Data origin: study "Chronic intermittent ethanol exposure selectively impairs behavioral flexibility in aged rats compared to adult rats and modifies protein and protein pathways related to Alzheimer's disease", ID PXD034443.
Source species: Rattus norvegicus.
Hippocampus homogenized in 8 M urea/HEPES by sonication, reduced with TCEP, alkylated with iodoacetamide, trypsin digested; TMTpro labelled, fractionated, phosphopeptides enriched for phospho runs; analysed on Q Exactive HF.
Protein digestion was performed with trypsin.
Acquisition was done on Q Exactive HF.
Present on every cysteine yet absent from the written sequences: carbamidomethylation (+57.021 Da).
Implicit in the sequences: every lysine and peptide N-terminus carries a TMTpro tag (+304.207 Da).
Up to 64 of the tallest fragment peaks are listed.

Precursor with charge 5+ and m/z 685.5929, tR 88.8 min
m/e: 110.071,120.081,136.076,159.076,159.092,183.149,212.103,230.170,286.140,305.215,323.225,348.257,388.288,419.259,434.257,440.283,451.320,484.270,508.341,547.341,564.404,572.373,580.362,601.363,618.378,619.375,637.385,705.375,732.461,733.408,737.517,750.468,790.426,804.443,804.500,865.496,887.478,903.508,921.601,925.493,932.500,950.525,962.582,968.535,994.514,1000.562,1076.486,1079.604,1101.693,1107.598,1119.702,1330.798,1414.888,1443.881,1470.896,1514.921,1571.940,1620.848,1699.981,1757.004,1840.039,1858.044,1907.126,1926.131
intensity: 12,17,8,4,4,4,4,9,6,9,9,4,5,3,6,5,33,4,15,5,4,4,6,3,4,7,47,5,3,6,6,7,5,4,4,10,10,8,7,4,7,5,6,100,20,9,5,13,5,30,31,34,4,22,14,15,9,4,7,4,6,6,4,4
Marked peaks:
| m/z | ion |
|---|---|
| 451.320 | y1 +K |
| 580.362 | y2 +E |
| 637.385 | y3 +G |
| 750.468 | y4 +I |
| 737.517 | b1 +K |
| 921.601 | b3 +PS |
| 1119.702 | b5 +PT |
| 1330.798 | b8 +PGG |
| 1443.881 | b9 +L |
| 1514.921 | b10 +A |
| 1571.940 | b11 +G |
| 619.375 | y3-H2O |
| 732.461 | y4-H2O |
| 1107.598 | y7-NH3 |
| 1101.693 | b5-H2O |
| 212.103 | internal PGG |
| 286.140 | internal SPT |
| 305.215 | cleaved tag |
Matches:
1. KPSPTPGGLAGEGTLQSLTCLIGEK, probability 90%
Chemical formula: C132[13C]21H258N32[15N]6O46S; Theoretical neutral mass: 3422.9265 Da; Precursor mass error: +0.5 ppm; Intensity explained: 41%; Bonds covered: 11 of 24; Protein match: Activated CDC42 kinase 1 (Tnk2, Q5U2X5); Neutral mass: 3422.928 Da; Residues the ladder does not order: P2-S3, P4-T5, P6-G8, E12-L21